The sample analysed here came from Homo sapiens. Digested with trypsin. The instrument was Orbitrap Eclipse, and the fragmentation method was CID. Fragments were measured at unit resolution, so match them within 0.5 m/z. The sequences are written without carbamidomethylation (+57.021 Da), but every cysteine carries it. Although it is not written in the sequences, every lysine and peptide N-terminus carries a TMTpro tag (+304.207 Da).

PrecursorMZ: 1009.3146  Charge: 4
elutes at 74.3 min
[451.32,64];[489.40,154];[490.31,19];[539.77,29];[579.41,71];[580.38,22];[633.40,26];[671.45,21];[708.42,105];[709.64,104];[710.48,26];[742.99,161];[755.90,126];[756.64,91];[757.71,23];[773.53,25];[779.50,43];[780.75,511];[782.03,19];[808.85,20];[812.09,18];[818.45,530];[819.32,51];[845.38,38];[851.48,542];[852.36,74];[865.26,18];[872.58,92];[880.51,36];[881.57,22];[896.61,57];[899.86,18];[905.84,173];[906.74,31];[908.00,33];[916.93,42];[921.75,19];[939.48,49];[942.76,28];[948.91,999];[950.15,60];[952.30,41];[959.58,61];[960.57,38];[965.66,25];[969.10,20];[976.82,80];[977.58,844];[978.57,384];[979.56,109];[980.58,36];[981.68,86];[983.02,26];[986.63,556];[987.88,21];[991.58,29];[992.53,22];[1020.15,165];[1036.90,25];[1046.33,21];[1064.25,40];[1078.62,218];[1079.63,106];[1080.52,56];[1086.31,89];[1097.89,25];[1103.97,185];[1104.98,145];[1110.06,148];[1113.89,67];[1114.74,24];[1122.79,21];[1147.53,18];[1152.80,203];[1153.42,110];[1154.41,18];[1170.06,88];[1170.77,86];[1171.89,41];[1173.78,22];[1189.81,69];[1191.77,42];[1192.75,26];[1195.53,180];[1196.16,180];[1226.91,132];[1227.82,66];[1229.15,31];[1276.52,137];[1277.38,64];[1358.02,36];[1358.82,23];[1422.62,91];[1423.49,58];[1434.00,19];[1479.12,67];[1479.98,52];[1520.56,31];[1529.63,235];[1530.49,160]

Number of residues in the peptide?
Length: 25 residues.

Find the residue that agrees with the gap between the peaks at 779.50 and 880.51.
Gap: 101.01 | Match: threonine (T) | Residue mass: 101.05

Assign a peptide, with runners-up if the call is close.
KKPEDSPSDDDVLIVYELTPTAEQK
Estimated confidence: confident

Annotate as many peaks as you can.
y1 = 451.32; y6++ = 489.40; y2 = 579.41; y2 iso1 = 580.38; y3 = 708.42; b5++ = 755.90; y4 = 779.50; b13+++ = 780.75; b14+++ = 818.45; b15+++ = 851.48; y5 = 880.51; y5 iso1 = 881.57; b16+++ = 905.84; b17+++ or b9++ = 948.91; y6-H2O = 959.58; y6 = 977.58; y6 iso1 = 978.57; b18+++ = 986.63; b19+++ = 1020.15; y7 = 1078.62; y7 iso1 = 1079.63; b21+++ = 1086.31; b2-NH3 or b23+++ = 1152.80; b13++ or b2 = 1170.06; y18++ = 1170.77; y8-H2O = 1173.78; y8 = 1191.77; y8 iso1 = 1192.75; b24+++ = 1195.53; b14++ = 1226.91; b15++ = 1276.52; b17++ = 1422.62; b19++ = 1529.63

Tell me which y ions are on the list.
y1, y2, y3, y4, y5, y6, y7, y8 and y18.

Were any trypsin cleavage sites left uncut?
1 left uncut: after K1.

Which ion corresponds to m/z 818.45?
m/z 818.45 is assigned as b14+++, that is, the first 14 residues (KKPEDSPSDDDVLI), charge 3+.